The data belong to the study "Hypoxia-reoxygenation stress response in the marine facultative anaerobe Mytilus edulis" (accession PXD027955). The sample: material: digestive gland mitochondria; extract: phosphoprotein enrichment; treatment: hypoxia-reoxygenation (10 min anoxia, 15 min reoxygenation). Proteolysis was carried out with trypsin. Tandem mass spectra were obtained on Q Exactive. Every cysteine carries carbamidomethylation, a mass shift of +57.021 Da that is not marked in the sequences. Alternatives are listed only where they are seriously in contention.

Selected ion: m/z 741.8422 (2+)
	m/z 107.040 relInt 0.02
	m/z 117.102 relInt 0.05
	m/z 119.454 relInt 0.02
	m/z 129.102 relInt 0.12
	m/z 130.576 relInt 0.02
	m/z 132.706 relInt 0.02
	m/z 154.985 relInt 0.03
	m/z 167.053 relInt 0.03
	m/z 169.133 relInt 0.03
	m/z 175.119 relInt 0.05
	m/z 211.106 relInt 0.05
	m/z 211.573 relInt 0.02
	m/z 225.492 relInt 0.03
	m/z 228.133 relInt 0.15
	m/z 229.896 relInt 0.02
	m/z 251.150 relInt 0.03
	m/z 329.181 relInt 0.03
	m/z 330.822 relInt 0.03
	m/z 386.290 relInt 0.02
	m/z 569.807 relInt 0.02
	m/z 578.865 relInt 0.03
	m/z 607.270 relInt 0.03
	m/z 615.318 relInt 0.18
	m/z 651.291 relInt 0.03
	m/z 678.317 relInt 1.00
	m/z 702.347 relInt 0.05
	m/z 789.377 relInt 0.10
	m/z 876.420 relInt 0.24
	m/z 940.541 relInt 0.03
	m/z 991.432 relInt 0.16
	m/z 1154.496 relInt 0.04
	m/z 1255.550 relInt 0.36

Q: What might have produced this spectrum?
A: VQTYDSSSPQQSR (prob. 0.99)

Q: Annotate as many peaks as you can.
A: 175.119 y1 | 211.106 b2-NH3 | 228.133 b2 | 329.181 b3 | 607.270 b5 | 615.318 y5 | 702.347 y6 | 789.377 y7 | 876.420 y8 | 991.432 y9 | 1154.496 y10 | 1255.550 y11

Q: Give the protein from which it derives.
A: Colorectal mutant cancer protein (MEDL_11970, A0A8S3QQ77), residues 197 to 209.

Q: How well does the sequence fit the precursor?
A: We calculate m/z 741.8446, so the error is -3.2 ppm.